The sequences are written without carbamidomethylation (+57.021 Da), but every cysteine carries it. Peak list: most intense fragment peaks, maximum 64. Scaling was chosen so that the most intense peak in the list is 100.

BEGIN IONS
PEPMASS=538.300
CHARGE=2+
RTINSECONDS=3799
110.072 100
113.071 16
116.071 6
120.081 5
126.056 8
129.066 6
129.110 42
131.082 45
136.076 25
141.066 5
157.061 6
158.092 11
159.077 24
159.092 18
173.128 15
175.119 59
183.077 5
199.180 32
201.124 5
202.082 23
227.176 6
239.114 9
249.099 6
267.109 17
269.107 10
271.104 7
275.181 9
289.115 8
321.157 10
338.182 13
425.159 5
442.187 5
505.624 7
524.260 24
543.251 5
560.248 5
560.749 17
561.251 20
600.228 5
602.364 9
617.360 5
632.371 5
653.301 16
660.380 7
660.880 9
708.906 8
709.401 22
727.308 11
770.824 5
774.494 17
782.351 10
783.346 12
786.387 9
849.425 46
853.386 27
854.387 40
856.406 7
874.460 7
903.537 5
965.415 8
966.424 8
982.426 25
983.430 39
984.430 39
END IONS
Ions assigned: y1 at 175.119 | y5 at 602.364 | y7 at 849.425 | b2 at 227.176 | y1-17 at 158.092 | a2 at 199.180
Candidate: LISCTVINR
Assignment confidence: 35%
Observed mass: 1074.585 Da

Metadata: Sample from Homo sapiens. Experimental condition: material: brain tissue, entorhinal cortex; clinical group: Alzheimer's disease (Braak stage III-IV); extract: NAS-d3 chemical acetylation, unenriched peptides (global proteome and acetylome). The peptides come from proteins digested with trypsin. Fragmentation was carried out by HCD, with Q Exactive HF as the instrument.